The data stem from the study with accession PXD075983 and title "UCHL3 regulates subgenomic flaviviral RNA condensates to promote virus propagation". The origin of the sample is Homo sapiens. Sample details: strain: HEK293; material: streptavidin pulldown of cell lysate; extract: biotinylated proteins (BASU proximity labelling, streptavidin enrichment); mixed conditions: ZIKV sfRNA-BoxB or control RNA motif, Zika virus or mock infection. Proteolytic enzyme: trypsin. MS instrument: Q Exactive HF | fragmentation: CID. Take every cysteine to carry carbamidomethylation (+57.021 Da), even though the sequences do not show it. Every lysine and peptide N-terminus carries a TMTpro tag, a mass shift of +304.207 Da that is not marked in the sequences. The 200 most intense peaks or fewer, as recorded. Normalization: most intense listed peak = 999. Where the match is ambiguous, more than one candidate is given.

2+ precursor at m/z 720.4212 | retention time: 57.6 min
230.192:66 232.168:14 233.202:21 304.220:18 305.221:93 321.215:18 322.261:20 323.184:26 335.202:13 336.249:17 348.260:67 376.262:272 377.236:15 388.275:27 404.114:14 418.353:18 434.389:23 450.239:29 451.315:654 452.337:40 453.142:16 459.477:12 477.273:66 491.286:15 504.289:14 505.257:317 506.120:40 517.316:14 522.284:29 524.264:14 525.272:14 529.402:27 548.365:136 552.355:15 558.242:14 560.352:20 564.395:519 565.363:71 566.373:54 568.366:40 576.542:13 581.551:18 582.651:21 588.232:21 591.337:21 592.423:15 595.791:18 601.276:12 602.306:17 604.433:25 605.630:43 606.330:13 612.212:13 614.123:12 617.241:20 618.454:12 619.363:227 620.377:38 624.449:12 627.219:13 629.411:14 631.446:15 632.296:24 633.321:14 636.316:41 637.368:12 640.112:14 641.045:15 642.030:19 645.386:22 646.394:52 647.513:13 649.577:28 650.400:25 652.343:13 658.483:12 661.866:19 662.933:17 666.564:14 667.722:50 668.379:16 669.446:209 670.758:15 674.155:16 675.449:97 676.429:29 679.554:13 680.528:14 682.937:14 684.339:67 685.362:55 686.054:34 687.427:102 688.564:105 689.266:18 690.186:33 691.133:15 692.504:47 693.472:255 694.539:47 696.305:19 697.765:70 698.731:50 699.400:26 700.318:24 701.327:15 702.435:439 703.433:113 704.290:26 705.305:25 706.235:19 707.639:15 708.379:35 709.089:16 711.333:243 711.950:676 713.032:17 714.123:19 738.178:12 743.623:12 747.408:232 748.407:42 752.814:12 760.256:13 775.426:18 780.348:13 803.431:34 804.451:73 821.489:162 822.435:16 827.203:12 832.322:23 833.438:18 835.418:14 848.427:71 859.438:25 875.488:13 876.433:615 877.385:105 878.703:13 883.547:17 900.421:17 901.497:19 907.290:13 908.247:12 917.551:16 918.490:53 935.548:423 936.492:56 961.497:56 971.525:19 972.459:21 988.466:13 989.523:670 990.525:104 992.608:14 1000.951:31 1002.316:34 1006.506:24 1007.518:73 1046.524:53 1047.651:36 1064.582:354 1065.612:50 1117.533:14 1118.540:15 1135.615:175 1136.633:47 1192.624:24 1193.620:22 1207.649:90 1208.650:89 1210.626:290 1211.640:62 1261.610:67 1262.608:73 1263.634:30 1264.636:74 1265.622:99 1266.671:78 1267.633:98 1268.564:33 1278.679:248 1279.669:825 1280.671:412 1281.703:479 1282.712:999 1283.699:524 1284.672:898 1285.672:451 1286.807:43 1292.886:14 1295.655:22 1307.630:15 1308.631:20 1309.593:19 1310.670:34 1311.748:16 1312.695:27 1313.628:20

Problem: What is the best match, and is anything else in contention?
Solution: {"AENQELK": "99%"}

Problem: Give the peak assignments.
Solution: a1 at 348.260, b1 at 376.262, y1 at 451.315, y6-NH3(2+) at 524.264, y2 at 564.395, a3 at 591.337, b3-NH3 at 602.306, y3-H2O at 675.449, y3-NH3 at 676.429, y3 at 693.472, b4 at 747.408, b4 13C at 748.407, y4-NH3 at 804.451, y4 at 821.489, b5-NH3 at 859.438, b5 at 876.433, y5-H2O at 917.551, y5-NH3 at 918.490, y5 at 935.548, b6-H2O at 971.525, b6-NH3 at 972.459, b6 at 989.523, b6 13C at 990.525, y6 at 1064.582

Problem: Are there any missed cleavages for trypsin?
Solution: No.

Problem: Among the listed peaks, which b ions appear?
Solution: b1, b4, b5 and b6.